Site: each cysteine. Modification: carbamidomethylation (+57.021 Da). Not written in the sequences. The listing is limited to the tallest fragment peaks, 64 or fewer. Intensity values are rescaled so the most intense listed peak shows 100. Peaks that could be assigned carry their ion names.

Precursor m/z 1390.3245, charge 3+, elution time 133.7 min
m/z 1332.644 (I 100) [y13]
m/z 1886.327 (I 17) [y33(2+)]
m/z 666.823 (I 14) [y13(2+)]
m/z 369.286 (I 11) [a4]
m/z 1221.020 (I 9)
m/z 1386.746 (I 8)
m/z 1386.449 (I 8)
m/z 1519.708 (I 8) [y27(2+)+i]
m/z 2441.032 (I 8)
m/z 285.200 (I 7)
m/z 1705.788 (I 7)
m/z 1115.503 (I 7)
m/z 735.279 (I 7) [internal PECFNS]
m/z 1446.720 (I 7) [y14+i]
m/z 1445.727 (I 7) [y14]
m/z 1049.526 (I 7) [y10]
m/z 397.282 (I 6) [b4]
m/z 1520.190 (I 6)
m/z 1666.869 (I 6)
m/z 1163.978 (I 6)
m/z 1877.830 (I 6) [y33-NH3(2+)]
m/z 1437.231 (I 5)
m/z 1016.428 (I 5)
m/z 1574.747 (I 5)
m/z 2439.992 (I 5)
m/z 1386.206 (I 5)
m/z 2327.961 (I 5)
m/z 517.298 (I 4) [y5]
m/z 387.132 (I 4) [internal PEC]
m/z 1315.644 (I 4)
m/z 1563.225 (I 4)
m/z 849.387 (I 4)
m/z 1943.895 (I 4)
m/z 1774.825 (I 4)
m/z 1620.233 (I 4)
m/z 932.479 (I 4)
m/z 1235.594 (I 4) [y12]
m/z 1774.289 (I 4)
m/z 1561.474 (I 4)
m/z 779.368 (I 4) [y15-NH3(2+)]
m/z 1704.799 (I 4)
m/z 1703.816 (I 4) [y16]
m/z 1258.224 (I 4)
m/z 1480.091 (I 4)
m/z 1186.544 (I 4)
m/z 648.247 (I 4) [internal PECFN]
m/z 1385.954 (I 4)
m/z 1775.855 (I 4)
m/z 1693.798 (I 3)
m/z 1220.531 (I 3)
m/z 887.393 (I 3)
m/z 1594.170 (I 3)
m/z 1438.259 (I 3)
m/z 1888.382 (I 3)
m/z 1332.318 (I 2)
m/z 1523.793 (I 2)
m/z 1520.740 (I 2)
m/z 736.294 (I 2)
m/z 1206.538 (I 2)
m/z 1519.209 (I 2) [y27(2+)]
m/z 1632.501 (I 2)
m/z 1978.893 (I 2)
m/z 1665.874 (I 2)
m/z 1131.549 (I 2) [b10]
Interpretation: IVALPECFNSPYGTQYFKDYAEEIPGESSNMLAEVAK as its M+1 isotope, 70% or IVALPECFNSPYGTQ(+0.98)YFKDYAEEIPGESSNMLAEVAK, 15%
The extra dalton could be deamidation or an isotope peak.
Source protein: omega-amidase (NEMVEDRAFT_v1g139747, A7T002)
Species: Nematostella vectensis
Measured neutral mass: 4167.952 Da (M+1 peak)

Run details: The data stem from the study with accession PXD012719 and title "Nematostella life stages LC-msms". The sample analysed here came from Nematostella vectensis. The enzyme used for digestion was trypsin. The fragmentation method was HCD, and the measurements were made on Q Exactive.